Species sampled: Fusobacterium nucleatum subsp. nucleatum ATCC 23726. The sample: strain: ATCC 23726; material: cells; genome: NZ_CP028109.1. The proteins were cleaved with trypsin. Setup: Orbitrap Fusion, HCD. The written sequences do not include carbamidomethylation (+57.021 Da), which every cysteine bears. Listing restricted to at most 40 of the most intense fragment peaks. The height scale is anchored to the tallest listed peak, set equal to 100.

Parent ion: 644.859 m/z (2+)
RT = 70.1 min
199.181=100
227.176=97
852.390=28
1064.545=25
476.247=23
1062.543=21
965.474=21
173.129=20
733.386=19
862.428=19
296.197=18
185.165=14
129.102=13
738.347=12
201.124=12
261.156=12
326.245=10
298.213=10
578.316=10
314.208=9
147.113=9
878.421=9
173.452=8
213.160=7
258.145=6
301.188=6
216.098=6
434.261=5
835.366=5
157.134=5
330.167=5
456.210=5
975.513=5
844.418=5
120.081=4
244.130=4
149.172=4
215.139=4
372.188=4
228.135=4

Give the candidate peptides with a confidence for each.
1) LLSIESGISQNK: firm, 99%

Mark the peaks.
129.102: y1-H2O
147.113: y1
173.129: internal-LS-CO
199.181: a2
201.124: internal-LS
216.098: internal-SQ
227.176: b2
244.130: y2-NH3
258.145: internal-SGI
261.156: y2
296.197: b3-H2O
314.208: b3
330.167: internal-SIE
372.188: y3-NH3
476.247: y4
733.386: y7
844.418: y8-H2O
862.428: y8
975.513: y9
1062.543: y10